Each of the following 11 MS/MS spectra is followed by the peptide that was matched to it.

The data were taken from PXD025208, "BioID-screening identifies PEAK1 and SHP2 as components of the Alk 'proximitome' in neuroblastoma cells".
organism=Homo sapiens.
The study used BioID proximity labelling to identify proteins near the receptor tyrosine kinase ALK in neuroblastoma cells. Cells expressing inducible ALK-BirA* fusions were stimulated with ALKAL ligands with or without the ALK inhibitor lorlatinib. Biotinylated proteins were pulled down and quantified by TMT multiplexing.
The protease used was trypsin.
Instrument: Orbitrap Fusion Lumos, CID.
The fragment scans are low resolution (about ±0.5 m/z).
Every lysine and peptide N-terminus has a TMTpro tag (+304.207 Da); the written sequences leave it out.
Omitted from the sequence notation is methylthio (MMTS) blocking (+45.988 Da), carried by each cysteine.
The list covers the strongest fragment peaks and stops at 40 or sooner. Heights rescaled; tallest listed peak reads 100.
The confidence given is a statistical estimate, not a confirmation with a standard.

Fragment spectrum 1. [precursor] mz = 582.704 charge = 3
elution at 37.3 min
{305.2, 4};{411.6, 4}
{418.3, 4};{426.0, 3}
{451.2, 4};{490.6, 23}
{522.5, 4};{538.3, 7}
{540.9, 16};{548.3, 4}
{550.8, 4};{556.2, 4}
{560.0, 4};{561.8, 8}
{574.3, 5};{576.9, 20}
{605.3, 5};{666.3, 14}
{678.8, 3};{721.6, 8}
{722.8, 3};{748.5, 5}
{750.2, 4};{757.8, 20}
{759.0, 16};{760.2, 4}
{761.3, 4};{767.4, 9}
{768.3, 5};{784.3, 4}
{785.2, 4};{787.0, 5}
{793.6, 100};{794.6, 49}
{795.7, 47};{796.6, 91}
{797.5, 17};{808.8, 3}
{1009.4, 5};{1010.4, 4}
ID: LKETQSK
Conf.: 99%
Calculated mass: 1745.0869 Da | Protein: Ankycorbin (RAI14, Q9P0K7)
Matched peaks: 418.3 b1 | 426.0 b2^2 | 451.2 y1 | 490.6 b3^2 | 538.3 y2 | 540.9 b4^2 | 576.9 prec-H2O^3 | 666.3 y3 | 767.4 y4 | 768.3 y4 iso1

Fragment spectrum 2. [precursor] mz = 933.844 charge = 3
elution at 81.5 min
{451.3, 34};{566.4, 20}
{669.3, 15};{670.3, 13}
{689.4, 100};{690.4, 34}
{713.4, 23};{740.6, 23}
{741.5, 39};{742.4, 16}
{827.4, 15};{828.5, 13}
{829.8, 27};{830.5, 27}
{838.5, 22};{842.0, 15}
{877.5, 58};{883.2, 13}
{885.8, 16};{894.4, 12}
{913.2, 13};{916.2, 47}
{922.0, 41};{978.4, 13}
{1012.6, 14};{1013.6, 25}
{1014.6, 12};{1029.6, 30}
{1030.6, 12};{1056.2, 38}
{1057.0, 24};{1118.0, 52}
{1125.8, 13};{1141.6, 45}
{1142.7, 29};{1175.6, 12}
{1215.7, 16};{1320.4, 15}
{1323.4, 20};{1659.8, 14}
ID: ATLVPQVQPSTSAWTTNFDK
Conf.: 90%
Calculated mass: 2798.5100 Da | Protein: Zinc finger protein 830 (ZNF830, Q96NB3)
Matched peaks: 451.3 y1 | 566.4 y2 | 689.4 b4 | 690.4 b4 iso1 | 713.4 y3 | 827.4 y4 | 829.8 y12^2 | 894.4 y13^2 | 1012.6 y6-NH3 | 1013.6 b7 | 1014.6 b7 iso1 | 1029.6 y6 | 1030.6 y6 iso1 | 1056.2 y16^2 | 1118.0 b18^2 | 1141.6 b8 | 1142.7 b8 iso1 | 1215.7 y7

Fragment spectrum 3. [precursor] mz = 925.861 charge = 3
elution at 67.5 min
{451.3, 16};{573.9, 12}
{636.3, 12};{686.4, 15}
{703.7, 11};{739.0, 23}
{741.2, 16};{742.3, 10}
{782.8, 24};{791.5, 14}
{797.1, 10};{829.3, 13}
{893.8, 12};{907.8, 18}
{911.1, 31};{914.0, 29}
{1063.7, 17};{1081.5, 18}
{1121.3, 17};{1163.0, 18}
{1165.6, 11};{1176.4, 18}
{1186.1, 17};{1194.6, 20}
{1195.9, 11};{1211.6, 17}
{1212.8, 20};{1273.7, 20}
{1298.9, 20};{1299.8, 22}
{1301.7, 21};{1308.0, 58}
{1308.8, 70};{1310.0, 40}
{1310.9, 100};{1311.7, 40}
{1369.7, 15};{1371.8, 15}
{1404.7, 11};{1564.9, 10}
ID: TETTSLGSLPLPAGPPATAPARPLR
Conf.: 90%
Calculated mass: 2774.5615 Da | Protein: Tetratricopeptide repeat protein 28 (TTC28, Q96AY4)
Matched peaks: 573.9 y11^2 | 636.3 b3 | 686.4 y14^2 | 791.5 y16^2 | 911.1 y19-H2O^2 | 1063.7 b8-H2O | 1081.5 b8 | 1121.3 y23^2 | 1186.1 y24^2 | 1194.6 b9 | 1273.7 b10-H2O | 1301.7 b24^2 | 1371.8 y14 | 1404.7 b11 | 1564.9 y16-NH3

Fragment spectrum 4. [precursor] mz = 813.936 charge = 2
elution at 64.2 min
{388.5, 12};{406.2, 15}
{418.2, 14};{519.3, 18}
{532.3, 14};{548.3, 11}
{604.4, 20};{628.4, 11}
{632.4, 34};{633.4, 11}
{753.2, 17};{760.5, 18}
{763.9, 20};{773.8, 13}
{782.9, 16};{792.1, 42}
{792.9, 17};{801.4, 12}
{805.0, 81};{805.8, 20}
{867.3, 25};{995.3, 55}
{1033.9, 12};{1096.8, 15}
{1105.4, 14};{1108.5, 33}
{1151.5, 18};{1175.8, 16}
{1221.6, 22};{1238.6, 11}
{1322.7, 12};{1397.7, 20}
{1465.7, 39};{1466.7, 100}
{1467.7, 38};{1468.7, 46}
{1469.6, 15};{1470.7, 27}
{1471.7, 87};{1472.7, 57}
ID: TLIQNCGASTIR
Conf.: 99%
Calculated mass: 1625.8554 Da | Protein: T-complex protein 1 subunit gamma (CCT3, P49368)
Matched peaks: 406.2 b1 | 519.3 b2 | 604.4 y6 or a3 | 632.4 b3 | 633.4 b3 iso1 | 753.2 y7 | 760.5 b4 | 805.0 prec-H2O^2 | 867.3 y8 | 995.3 y9 | 1108.5 y10 | 1151.5 b8 | 1221.6 y11 | 1238.6 b9 | 1322.7 b10-NH3

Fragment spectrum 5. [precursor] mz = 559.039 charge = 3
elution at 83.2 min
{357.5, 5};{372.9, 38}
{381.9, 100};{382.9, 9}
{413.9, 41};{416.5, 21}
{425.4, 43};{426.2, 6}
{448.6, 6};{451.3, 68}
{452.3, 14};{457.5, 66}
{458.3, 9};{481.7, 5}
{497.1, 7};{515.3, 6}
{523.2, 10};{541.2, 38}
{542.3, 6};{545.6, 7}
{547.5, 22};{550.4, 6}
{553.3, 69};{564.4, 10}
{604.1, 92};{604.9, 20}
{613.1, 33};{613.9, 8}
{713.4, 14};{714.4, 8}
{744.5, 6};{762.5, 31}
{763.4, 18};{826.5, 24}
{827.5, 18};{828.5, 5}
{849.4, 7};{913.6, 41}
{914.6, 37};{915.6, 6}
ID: VPVLISPTLK
Conf.: 99%
Calculated mass: 1674.0941 Da | Protein: Tyrosine-protein kinase ABL2 (ABL2, P42684)
Matched peaks: 381.9 y4^2 | 413.9 b5^2 | 425.4 y5^2 | 451.3 y1 | 452.3 y1 iso1 | 457.5 b6^2 | 481.7 y6^2 | 547.5 b8-H2O^2 | 553.3 prec-H2O^3 | 564.4 y2 | 604.1 b9-H2O^2 | 613.1 b9^2 | 713.4 b4 | 714.4 b4 iso1 | 744.5 y4-H2O | 762.5 y4 | 763.4 y4 iso1 | 826.5 b5 | 849.4 y5 | 913.6 b6

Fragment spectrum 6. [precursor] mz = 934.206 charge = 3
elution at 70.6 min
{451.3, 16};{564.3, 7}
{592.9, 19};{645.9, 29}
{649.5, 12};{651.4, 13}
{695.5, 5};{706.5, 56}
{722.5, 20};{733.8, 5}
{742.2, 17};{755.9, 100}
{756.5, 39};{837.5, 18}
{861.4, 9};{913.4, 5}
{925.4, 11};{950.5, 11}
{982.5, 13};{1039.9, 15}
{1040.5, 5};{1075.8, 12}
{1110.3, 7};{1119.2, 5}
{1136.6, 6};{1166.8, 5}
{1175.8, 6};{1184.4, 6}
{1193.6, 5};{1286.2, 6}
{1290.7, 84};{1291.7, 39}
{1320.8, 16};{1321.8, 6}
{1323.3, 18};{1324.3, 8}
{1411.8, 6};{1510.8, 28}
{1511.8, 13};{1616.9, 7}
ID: KQGFDLNVPGGEIDASLK
Conf.: 99%
Calculated mass: 2799.5952 Da | Protein: Neuroblast differentiation-associated protein AHNAK (AHNAK, Q09666)
Matched peaks: 451.3 y1 | 564.3 y2 | 592.9 b5^2 | 645.9 y10^2 | 649.5 b6^2 | 651.4 y3 | 695.5 y11^2 | 706.5 b7^2 | 722.5 y4 | 755.9 b8^2 | 837.5 y5 | 861.4 b11^2 | 950.5 y6 | 982.5 b13^2 | 1039.9 b14^2 | 1075.8 b15^2 | 1110.3 b16-H2O^2 | 1119.2 b16^2 | 1136.6 y8 | 1175.8 b17^2 | 1193.6 y9 | 1290.7 y10 | 1291.7 y10 iso1 | 1411.8 b7 | 1510.8 b8 | 1511.8 b8 iso1 | 1616.9 y13

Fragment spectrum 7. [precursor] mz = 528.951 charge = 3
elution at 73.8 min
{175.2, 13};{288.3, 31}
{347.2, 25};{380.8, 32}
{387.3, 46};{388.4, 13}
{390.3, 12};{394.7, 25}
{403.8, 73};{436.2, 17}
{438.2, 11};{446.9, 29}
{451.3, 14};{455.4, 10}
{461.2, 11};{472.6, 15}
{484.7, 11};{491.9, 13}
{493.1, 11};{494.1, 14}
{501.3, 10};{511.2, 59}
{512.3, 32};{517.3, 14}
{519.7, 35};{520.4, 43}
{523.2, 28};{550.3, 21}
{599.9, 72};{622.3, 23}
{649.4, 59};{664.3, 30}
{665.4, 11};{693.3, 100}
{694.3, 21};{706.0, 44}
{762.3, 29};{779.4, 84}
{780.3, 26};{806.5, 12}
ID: MADALDNYVIR
Conf.: 99%
Calculated mass: 1583.8302 Da | Protein: Propionyl-CoA carboxylase alpha chain, mitochondrial (PCCA, P05165)
Matched peaks: 175.2 y1 | 288.3 y2 | 387.3 y3 | 388.4 y3 iso1 | 390.3 y6^2 | 394.7 b5-H2O^2 | 403.8 b5^2 | 436.2 b1 | 446.9 y7^2 | 461.2 b6^2 | 523.2 prec-H2O^3 | 550.3 y4 | 599.9 b8^2 | 622.3 b3 | 649.4 b9^2 | 664.3 y5 | 693.3 b4 | 694.3 b4 iso1 | 706.0 b10^2 | 762.3 y6-NH3 | 779.4 y6 | 780.3 y6 iso1 | 806.5 b5

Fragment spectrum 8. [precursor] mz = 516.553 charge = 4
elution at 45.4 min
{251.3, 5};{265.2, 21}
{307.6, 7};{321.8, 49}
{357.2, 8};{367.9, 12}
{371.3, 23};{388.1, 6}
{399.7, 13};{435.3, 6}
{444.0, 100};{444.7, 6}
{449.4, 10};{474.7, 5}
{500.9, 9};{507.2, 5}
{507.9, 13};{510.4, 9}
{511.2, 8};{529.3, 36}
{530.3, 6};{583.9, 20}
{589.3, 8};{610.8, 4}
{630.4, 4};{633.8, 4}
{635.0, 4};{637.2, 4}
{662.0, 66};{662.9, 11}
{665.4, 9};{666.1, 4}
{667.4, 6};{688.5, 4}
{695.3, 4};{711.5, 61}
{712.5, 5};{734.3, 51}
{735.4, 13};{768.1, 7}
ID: SHLVGVKPFEADR
Conf.: 99%
Calculated mass: 2062.1821 Da | Protein: Protein transport protein Sec16A (SEC16A, O15027)
Matched peaks: 265.2 b2^2 | 321.8 b3^2 | 367.9 y6^2 | 371.3 b4^2 | 399.7 b5^2 | 444.0 b7^3 | 449.4 b6^2 | 529.3 b2 | 530.3 b2 iso1 | 583.9 y7^2 | 637.2 y5 | 662.0 y9^2 | 665.4 b7^2 | 711.5 y10^2 | 734.3 y6 | 735.4 y6 iso1 | 768.1 y11^2

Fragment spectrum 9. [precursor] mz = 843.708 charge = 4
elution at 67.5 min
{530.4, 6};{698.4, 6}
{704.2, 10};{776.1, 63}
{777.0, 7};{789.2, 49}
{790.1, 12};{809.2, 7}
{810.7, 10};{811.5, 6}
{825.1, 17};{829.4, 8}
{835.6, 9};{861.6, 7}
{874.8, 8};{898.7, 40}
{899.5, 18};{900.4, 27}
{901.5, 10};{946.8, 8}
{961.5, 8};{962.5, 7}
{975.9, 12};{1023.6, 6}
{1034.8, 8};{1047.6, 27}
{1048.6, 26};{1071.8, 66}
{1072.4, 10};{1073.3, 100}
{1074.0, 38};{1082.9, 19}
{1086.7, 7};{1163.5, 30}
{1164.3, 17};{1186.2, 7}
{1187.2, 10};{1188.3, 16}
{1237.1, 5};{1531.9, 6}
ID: TEYMAFPKPFESSSSIGAEKPR
Conf.: 90%
Calculated mass: 3370.8053 Da | Protein: Pericentriolar material 1 protein (PCM1, Q15154)
Matched peaks: 698.4 b3 | 704.2 y3 | 776.1 y16^3 or y12^2 | 789.2 b8^2 | 825.1 y17^3 | 829.4 b4 | 898.7 y14^2 | 900.4 b5 | 901.5 b5 iso1 | 946.8 y20^3 | 961.5 y6 | 975.9 b11^2 | 1047.6 b6 | 1163.5 y16^2 | 1237.1 y17^2

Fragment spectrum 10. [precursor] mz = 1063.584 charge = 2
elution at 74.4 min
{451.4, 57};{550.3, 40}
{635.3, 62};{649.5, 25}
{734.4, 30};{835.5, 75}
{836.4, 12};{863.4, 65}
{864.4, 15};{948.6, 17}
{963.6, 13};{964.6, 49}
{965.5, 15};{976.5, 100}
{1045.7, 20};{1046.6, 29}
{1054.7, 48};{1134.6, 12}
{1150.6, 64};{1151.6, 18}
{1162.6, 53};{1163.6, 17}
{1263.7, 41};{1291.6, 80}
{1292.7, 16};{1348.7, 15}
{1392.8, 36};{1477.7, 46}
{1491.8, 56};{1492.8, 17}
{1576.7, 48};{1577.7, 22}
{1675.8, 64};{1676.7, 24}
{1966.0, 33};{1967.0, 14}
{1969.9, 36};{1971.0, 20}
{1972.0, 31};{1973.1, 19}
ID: SQDVELWEGEVVK
Conf.: 99%
Calculated mass: 2125.1552 Da | Protein: LIM domain and actin-binding protein 1 (LIMA1, Q9UHB6)
Matched peaks: 451.4 y1 | 550.3 y2 | 635.3 b3 | 649.5 y3 | 734.4 b4 | 835.5 y5 | 836.4 y5 iso1 | 863.4 b5 | 864.4 b5 iso1 | 964.6 y6 | 965.5 y6 iso1 | 976.5 b6 | 1054.7 prec-H2O^2 | 1134.6 a7 | 1150.6 y7 | 1151.6 y7 iso1 | 1162.6 b7 | 1163.6 b7 iso1 | 1263.7 y8 | 1291.6 b8 | 1292.7 b8 iso1 | 1348.7 b9 | 1392.8 y9 | 1477.7 b10 | 1491.8 y10 | 1492.8 y10 iso1 | 1576.7 b11 | 1577.7 b11 iso1 | 1675.8 b12 | 1676.7 b12 iso1

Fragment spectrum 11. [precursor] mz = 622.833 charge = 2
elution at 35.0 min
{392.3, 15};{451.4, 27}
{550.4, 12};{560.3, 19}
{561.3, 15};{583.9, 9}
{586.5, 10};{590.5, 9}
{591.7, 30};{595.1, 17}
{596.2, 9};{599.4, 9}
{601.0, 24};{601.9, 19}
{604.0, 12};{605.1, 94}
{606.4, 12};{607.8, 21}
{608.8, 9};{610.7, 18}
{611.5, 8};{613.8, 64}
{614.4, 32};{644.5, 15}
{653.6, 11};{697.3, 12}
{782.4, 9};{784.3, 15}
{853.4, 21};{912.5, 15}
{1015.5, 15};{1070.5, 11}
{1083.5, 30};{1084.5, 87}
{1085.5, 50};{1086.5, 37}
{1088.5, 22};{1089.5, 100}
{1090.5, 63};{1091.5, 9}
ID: SASFSQGTR
Conf.: 99%
Calculated mass: 1243.6482 Da | Protein: GRB2-associated-binding protein 2 (GAB2, Q9UQC2)
Matched peaks: 392.3 b1 | 550.4 b3 | 613.8 prec-H2O^2 | 697.3 b4 | 782.4 y7 | 784.3 b5 | 853.4 y8 | 912.5 b6 | 1070.5 b8